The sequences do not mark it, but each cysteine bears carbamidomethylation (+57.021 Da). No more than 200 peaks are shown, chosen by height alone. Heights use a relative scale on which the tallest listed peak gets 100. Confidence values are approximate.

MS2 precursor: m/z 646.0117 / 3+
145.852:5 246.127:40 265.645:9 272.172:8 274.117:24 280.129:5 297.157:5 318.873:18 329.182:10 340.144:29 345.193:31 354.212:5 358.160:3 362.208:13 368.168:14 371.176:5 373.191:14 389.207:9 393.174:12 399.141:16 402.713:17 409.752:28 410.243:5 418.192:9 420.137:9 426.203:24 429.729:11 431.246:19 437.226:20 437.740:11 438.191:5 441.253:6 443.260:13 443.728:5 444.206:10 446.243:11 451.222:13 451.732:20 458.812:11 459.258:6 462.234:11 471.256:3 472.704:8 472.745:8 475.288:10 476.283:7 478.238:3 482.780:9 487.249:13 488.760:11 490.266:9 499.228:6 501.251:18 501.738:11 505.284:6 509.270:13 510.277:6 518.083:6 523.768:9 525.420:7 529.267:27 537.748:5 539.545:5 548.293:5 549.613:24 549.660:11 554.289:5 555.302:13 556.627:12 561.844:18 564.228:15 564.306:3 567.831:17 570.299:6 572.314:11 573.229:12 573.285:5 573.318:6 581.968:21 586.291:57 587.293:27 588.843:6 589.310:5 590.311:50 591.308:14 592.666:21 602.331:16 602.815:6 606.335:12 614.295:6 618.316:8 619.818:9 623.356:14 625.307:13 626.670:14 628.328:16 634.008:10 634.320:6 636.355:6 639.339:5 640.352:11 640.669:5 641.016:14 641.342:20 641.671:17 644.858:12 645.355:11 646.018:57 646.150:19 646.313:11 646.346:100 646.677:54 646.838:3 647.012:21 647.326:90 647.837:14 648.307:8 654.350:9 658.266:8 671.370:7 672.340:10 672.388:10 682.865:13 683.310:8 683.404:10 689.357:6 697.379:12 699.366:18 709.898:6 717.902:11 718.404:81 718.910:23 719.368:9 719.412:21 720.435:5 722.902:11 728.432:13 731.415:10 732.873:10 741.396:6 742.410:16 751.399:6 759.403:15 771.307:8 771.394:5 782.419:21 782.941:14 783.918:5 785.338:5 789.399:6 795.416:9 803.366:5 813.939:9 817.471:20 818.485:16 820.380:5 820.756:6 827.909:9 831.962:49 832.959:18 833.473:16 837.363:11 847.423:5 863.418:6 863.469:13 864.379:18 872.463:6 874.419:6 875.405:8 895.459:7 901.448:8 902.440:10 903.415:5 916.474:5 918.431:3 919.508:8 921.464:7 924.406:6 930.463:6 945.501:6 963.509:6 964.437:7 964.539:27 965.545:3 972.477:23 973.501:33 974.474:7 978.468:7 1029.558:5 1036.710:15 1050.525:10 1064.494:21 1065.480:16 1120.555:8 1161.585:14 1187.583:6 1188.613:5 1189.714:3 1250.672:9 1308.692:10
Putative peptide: CLVEKGDVAFVKDQTVK (99%)
PTMs: only the fixed ones; Explained intensity: 22%; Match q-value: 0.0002
Ion assignments: a2+ = 246.127; b2+ = 274.117; QTV internal = 329.182; a3+ = 345.193; b3+ = 373.191; b7-NH3++ = 393.174; DQTV internal = 444.206; b8++ = 451.222; VKDQ internal = 471.256; y4+ = 475.288; b9-NH3++ = 478.238; y8++ = 482.780; FVKD internal = 490.266; y10++ = 567.831; y5-H2O+ = 572.314; y5-NH3+ = 573.285; y5-H2O+ iso1 = 573.318; y5+ = 590.311; y16+++ = 592.666; y13++ = 717.902; y6+ = 718.404; y6+ iso1 = 719.412; y14++ = 782.419; b7-NH3+ = 785.338; b14++ = 795.416; y7+ = 817.471; y15++ = 831.962; b16++ = 895.459; b8+ = 901.448; y8+ = 964.539; y8+ iso1 = 965.545; b9+ = 972.477

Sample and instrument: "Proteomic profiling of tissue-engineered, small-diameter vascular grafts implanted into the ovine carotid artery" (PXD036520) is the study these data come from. Taxon: Ovis aries. enzyme=trypsin. Spectra from timsTOF Pro.